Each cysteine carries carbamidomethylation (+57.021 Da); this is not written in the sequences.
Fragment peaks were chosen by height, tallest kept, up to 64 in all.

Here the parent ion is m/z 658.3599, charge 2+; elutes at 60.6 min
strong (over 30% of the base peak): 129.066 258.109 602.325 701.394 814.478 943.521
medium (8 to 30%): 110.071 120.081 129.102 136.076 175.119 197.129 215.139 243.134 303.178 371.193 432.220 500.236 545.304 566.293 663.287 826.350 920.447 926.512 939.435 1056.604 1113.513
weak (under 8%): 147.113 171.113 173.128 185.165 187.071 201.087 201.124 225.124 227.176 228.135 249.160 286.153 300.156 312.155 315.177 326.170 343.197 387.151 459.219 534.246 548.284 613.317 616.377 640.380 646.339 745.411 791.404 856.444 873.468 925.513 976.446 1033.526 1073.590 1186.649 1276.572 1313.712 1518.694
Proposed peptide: ELSIQVAEEIGK - strong
Molecular formula: C57H98N14O21
Calculated mass: 1314.7031 Da
Precursor mass error: +1.6 ppm
Matched intensity: 11%
Cleavages seen: 5 of 11
Measured neutral mass: 1314.705 Da
Peak labels:
129.102 y1-H2O
147.113 y1
215.139 a2
225.124 b2-H2O
243.134 b2
312.155 b3-H2O
646.339 y6
745.411 y7
856.444 y8-NH3
873.468 y8
1073.590 y10
Apparently also in the isolation window: HVDLTPAGEILYEQACR, charge 3, m/z 657.99; its peaks: y1 175.119, y4 534.246, b5 566.293, y5 663.287, b8 791.404, y6 826.350, b9 920.447, y7 939.435, b10 1033.526

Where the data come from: Protein digestion was performed with trypsin. Instrument | Orbitrap Exploris 480.